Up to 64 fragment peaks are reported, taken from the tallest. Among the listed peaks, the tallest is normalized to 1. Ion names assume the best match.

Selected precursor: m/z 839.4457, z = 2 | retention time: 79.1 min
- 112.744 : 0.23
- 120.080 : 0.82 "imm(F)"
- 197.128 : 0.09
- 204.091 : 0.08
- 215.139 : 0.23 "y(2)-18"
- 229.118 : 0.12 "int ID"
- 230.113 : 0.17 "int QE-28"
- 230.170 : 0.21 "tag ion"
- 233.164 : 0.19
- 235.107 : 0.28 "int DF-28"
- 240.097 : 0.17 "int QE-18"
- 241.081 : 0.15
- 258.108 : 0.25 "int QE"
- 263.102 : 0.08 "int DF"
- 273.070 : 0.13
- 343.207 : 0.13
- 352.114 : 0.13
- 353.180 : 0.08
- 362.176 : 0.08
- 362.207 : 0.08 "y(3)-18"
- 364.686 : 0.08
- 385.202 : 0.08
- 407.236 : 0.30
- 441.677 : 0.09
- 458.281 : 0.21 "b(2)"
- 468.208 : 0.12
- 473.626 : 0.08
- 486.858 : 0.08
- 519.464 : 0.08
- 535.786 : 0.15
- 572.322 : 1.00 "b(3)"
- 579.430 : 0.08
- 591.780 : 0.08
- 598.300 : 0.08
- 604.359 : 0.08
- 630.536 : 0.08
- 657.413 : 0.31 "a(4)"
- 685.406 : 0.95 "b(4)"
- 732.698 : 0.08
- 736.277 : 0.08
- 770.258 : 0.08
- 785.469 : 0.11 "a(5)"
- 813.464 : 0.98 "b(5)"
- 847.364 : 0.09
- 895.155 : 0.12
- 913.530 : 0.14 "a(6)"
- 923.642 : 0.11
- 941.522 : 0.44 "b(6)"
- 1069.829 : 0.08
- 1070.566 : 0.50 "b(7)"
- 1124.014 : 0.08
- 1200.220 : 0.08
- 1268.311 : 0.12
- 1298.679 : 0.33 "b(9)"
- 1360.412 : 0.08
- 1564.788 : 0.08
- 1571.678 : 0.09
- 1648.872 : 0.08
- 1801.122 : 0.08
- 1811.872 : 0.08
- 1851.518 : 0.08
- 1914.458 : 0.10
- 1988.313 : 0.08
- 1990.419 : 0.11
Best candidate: (tmt)-LDNLQQEIDFLT
Assignment confidence: very high, 99%
PTMs: a TMT 6/10/11-plex tag on the N-terminus
Elemental formula: C72[13C]4H121N16[15N]O25
Mass error: -3.3 ppm
Explained intensity: 62%
Backbone bonds with an ion: 7 of 11
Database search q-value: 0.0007
Taxon: Homo sapiens
Observed mass: 1676.877 Da
Peptide ends: one end was not made by the enzyme

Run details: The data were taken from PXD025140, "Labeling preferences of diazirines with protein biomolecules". The sample is from Homo sapiens. Experimental condition: strain: SK-N-SH; material: cells; extract: streptavidin enrichment of probe-labelled proteins, tryptic peptides; fraction: fraction 3. Protease: trypsin. How were the spectra acquired? On Orbitrap Fusion, using HCD.